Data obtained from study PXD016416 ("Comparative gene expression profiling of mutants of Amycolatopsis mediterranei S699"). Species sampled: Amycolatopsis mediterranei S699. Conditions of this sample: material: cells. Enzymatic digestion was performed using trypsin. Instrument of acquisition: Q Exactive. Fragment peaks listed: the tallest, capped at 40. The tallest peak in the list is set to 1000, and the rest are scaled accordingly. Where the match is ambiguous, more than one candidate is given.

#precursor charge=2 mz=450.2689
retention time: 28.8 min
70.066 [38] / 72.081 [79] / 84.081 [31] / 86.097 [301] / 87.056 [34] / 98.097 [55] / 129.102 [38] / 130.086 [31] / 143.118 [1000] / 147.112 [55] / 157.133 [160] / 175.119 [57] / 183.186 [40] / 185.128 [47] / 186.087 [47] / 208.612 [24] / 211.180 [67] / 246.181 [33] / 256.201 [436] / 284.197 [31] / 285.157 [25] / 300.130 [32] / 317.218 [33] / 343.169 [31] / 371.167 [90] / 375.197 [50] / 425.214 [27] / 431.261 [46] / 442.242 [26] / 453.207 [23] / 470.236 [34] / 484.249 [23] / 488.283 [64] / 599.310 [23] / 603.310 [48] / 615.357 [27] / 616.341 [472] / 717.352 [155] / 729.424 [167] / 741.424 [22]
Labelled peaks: a1 at 143.12; y6 at 616.34; a2 at 256.20; immonium L/I at 86.10; y7 at 729.42; internal-GQNA at 371.17; immonium V at 72.08; y1 at 147.11; internal-GQ at 186.09; y4 at 431.26; y1-H2O at 129.10; immonium N at 87.06; y3 at 317.22; y2 at 246.18; internal-GQN at 300.13; b2 at 284.20; immonium K-NH3 at 84.08; y1-NH3 at 130.09; internal-NAV at 285.16; y6-NH3 at 599.31
Hits:
1. [Carbamidomethyl]-LLGQNAVK 85%
Mass error: -0.4 ppm
Explained intensity: 75%
Bond coverage: 6 of 7
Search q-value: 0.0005
Protein: Secreted protein (RAM_03835, A0A9R0NRF1)
Position in protein: 45-52
Species: Amycolatopsis mediterranei
Measured neutral mass: 898.523 Da
Order taken from the database: G3-Q4